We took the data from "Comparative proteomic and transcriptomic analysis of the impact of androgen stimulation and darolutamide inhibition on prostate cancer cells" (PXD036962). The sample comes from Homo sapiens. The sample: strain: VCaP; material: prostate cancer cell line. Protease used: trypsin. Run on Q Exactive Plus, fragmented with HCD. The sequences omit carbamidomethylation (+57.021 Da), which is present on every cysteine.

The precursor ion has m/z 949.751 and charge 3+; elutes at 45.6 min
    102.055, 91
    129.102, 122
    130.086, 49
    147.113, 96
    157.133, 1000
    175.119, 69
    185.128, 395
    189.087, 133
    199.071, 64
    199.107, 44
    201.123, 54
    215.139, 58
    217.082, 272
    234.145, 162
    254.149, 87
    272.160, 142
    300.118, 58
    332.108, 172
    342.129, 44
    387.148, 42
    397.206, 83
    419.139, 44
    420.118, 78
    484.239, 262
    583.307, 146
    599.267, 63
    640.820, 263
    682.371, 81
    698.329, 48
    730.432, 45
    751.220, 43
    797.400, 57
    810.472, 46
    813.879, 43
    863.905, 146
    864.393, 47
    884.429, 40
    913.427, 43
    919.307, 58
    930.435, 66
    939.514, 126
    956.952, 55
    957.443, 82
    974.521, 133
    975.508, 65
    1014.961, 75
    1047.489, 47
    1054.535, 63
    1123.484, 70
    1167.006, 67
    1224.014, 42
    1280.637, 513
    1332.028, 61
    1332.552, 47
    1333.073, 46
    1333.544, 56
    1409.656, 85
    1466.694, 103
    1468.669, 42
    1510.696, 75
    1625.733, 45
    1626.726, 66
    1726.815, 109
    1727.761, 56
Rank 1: AISEDSGCDSVTDTEPEDEKVVSYSK (0.99)
Elemental formula: C116H183N29O52S
Monoisotopic mass: 2846.2288 Da
Share of listed intensity explained: 76%
Organism: Homo sapiens
Measured neutral mass: 2846.231 Da
Residues the ladder does not order: A1-I2, D5-D9, D13-T14, P16-E17
Matched peaks: a2 at 157.133, y11 at 1280.637, b2 at 185.128, int(SE) at 217.082, y11²⁺ at 640.820, y4 at 484.239, int(SED) at 332.108, y2 at 234.145, y15²⁺ at 863.905, y5 at 583.307, b3 at 272.160, int(SE-CO) at 189.087, y8 at 939.514, y1-H2O at 129.102, y15 at 1726.815, y1 at 147.113, E immonium at 102.055, b3-H2O at 254.149, y12 at 1409.656, y3 at 397.206, y6 at 682.371, int(DSGC) at 420.118, y14 13C at 1626.726, int(SE-H2O) at 199.071, int(PEDEK) at 599.267, y9 at 1054.535, y17²⁺ at 956.952, int(IS) at 201.123, y1-NH3 at 130.086, int(PEDEKV) at 698.329, y7 at 810.472, y14 at 1625.733, y3²⁺ at 199.107, int(PED) at 342.129, int(SEDS) at 419.139, y16²⁺ at 913.427, y22²⁺ at 1224.014